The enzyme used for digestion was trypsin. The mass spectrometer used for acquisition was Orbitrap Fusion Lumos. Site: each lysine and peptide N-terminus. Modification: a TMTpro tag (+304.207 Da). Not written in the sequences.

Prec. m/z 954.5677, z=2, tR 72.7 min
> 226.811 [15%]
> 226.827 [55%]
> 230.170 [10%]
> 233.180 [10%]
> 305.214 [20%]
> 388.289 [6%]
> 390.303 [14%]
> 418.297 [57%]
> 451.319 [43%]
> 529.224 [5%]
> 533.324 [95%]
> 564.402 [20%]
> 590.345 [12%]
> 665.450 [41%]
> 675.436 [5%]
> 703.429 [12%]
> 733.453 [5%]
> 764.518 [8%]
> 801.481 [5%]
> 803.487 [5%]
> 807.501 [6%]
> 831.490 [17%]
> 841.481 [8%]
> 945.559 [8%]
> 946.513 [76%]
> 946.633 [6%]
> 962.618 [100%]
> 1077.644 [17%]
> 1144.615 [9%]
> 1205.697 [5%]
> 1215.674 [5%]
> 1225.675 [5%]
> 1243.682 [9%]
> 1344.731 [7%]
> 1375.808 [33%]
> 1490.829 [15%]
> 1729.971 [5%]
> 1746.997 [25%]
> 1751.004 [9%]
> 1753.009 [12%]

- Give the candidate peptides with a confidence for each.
  IN[+0.9840]GLQDPTVTLK 99%

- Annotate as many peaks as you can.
  m/z 305.214: whole tag
m/z 390.303: a1
m/z 418.297: b1
m/z 451.319: y1
m/z 533.324: b2
m/z 564.402: y2
m/z 590.345: b3
m/z 665.450: y3
m/z 675.436: a4
m/z 703.429: b4
m/z 764.518: y4
m/z 803.487: a5
m/z 831.490: b5
m/z 945.559: precursor-H2O++
m/z 946.513: b6
m/z 962.618: y6
m/z 1077.644: y7
m/z 1144.615: b8
m/z 1205.697: y8
m/z 1225.675: b9-H2O
m/z 1243.682: b9
m/z 1344.731: b10
m/z 1375.808: y10
m/z 1490.829: y11